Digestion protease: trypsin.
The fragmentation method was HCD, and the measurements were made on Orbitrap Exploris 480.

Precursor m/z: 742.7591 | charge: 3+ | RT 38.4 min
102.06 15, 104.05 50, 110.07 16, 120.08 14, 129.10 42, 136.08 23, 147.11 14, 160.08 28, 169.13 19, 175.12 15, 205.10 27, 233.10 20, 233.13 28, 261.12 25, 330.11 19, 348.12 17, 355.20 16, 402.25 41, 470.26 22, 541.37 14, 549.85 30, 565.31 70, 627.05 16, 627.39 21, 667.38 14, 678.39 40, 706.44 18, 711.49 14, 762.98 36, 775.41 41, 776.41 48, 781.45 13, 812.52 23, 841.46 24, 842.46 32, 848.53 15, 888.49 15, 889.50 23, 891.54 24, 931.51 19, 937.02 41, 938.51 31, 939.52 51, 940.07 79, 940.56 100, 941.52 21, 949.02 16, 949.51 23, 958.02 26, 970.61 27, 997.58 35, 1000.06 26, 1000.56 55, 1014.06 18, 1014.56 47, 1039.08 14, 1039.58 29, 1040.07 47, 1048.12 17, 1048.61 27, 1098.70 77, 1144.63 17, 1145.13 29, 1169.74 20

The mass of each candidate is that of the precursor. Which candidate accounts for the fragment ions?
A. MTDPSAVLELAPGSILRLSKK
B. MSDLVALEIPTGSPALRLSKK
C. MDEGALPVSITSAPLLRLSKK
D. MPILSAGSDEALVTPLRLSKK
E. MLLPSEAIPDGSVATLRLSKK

A, that is, MTDPSAVLELAPGSILRLSKK. Looking at matched b and y ions, we get 13 for A, 2 for B, 2 for C, 2 for D and 2 for E.

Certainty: almost certain
Fragment annotation: 147.11 is y1; 1098.70 is y10; 549.85 is y10²⁺; 1169.74 is y11; 706.44 is y13²⁺; 762.98 is y14²⁺; 812.52 is y15²⁺; 891.54 is y17²⁺; 940.07 is y18²⁺; 627.05 is y18³⁺; 997.58 is y19²⁺; 1048.12 is y20²⁺; 233.10 is b2; 348.12 is b3; 129.10 is y1-H2O; 330.11 is b3-H2O; 205.10 is a2; 355.20 is internal PSAV; 102.06 is E immonium; 104.05 is M immonium; 627.39 is y18³⁺ isotope; 1048.61 is y20²⁺ isotope
Likely also present: ARLFGTEIPNEKRIEASLPYIYGIGR, 4+, precursor 741.66. Ions: 175.12 is y1; 402.25 is y4; 565.31 is y5; 678.39 is y6; 775.41 is b7; 841.46 is y7; 888.49 is b8; 938.51 is y8